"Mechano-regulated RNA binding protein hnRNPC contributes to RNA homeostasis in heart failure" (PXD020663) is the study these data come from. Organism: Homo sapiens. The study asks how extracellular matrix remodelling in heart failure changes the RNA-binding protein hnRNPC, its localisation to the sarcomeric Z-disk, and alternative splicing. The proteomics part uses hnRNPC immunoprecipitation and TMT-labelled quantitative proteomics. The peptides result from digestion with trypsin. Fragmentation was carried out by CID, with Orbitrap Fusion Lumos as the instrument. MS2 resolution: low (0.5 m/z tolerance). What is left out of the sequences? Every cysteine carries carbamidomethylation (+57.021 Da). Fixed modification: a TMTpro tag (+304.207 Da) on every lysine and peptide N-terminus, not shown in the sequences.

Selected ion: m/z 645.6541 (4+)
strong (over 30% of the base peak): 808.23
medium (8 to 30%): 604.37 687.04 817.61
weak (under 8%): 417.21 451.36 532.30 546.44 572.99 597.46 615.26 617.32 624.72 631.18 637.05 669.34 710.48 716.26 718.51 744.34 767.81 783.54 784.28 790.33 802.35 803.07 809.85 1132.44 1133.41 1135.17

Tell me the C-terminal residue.
Residue: lysine (K).

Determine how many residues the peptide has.
Number of residues: 14.

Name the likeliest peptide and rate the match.
1. ELLKDVEVVRPLEK, secure, 99%

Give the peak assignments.
| m/z | ion |
|---|---|
| 451.36 | y1 +K |
| 790.33 | y4 +PLE |
| 572.99 | y7^2+ +VVR |
| 687.04 | y9^2+ +VE |
| 716.26 | y13^3+ |
| 604.37 | b5^2+ |
| 718.51 | b7^2+ +VE |
| 817.61 | b9^2+ +VV |
| 808.23 | b9-H2O^2+ |

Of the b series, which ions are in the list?
b5, b7 and b9.

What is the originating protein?
Nestin (NES, P48681), residues 595 to 608.

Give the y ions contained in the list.
y1, y4, y7, y9 and y13.